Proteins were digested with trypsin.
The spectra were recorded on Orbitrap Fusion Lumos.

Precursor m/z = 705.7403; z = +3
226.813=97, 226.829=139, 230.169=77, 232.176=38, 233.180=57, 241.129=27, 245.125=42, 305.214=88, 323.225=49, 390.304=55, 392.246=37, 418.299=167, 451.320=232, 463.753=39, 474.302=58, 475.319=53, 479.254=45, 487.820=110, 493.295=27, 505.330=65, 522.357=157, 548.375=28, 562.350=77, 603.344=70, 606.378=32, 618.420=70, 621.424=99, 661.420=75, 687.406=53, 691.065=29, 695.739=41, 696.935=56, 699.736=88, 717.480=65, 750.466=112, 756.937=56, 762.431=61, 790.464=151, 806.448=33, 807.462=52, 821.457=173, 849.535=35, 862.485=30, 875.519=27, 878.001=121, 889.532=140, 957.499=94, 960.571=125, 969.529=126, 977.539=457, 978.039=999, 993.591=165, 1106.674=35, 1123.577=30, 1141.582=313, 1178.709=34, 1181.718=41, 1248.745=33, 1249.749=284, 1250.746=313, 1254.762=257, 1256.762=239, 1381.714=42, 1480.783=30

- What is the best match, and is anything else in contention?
  (+304.21)-SILVTRPSPAGEELVSR
Probability correct: 99%

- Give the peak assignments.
  474.302 (y4) | 603.344 (y5) | 957.499 (y9) | 479.254 (y9(2+)) | 1141.582 (y11) | 862.485 (y16(2+)) | 392.246 (b1) | 505.330 (b2) | 717.480 (b4) | 487.820 (b6(2+)) | 756.937 (b12(2+)) | 821.457 (b13(2+)) | 878.001 (b14(2+)) | 245.125 (y2-17) | 1123.577 (y11-18) | 1381.714 (y13-17) | 1480.783 (y14-17) | 699.736 (parent-18(3+)) | 305.214 (intact tag)
Probably co-isolated: (+304.21)-LGSVEVAK(+304.21) (2+, m/z 705.94): 451.320 (y1) | 475.319 (b2) | 522.357 (y2) | 562.350 (b3) | 621.424 (y3) | 661.420 (b4) | 750.466 (y4) | 790.464 (b5) | 849.535 (y5) | 889.532 (b6) | 960.571 (b7) | 993.591 (y7)